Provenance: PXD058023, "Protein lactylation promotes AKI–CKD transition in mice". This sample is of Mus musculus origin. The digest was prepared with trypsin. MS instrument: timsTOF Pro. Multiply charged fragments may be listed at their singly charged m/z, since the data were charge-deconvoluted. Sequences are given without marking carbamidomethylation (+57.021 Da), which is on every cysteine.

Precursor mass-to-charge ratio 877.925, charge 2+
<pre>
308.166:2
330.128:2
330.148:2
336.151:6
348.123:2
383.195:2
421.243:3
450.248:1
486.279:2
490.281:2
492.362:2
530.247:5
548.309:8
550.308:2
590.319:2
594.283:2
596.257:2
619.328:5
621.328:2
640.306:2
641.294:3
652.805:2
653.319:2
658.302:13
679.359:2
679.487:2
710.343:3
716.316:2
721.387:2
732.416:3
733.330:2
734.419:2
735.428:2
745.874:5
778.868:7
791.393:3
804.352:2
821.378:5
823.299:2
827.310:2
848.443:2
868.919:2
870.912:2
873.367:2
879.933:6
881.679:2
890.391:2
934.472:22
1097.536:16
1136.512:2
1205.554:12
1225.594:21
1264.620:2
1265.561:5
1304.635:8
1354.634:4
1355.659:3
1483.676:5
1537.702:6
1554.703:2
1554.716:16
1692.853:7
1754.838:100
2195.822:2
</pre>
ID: SIAEEQYSDLEK[+86.0368]EK
Certainty: 85%
Bond coverage: 9 of 13
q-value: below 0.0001
Organism: Mus musculus
Precursor neutral mass: 1753.835 Da
Residues the ladder does not order: S1-I2, S8-D9, K12-K14
Fragment matches:
- 330.13: internal AEE
- 383.20: b4-H2O
- 490.28: y3
- 530.25: b5
- 619.33: y4
- 658.30: b6
- 732.42: y5
- 733.33: y11-H2O²⁺
- 804.35: b7-NH3
- 821.38: b7
- 868.92: parent-H2O²⁺
- 890.39: b8-H2O
- 934.47: y7
- 1097.54: y8
- 1136.51: b10
- 1225.59: y9
- 1265.56: b11
- 1354.63: y10
- 1483.68: y11
- 1537.70: y12-NH3
- 1554.72: y12
- 1754.84: parent